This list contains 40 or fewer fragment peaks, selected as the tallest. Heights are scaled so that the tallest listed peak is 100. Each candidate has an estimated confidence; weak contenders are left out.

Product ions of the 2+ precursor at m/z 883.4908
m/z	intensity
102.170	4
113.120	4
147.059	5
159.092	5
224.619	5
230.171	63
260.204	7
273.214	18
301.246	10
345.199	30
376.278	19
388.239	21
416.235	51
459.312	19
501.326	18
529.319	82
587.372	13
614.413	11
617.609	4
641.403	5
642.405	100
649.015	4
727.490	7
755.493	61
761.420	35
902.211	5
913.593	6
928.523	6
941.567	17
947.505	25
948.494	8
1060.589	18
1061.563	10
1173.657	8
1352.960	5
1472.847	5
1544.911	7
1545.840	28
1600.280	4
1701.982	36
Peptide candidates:
  (tmt)-DALLLWC(pam)QM(ox)K(tmt) | confident, 99%
Formula: C74[13C]8H134N16[15N]2O20S2
Calculated monoisotopic mass: 1764.9672 Da
Precursor mass error: -0.1 ppm
Explained intensity: 75%
Residues whose order the peaks leave open: C7-M9
Peaks accounted for: 642.41 = b4, 529.32 = b3, 230.17 = tag ion, 755.49 = b5, 416.24 = b2, 761.42 = y4-CH4SO, 345.20 = b1, 947.51 = y5-CH4SO, 388.24 = a2, 459.31 = y2-CH4SO, 376.28 = y1, 1060.59 = y6-CH4SO, 501.33 = a3, 941.57 = b6, 587.37 = y3-CH4SO, 614.41 = a4, 727.49 = a5, 159.09 = imm W

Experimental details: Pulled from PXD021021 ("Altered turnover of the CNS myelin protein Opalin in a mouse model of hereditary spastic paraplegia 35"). Sample: Mus musculus. Conditions of this sample: material: brain myelin; mixed conditions: wild type and FA2H knockout at 6, 13 and 17 months. Digestion of the proteins employed trypsin. Which instrument? LTQ Orbitrap Velos. These are deconvoluted peaks, so an ion of higher charge, the precursor included, can appear at its 1+ m/z.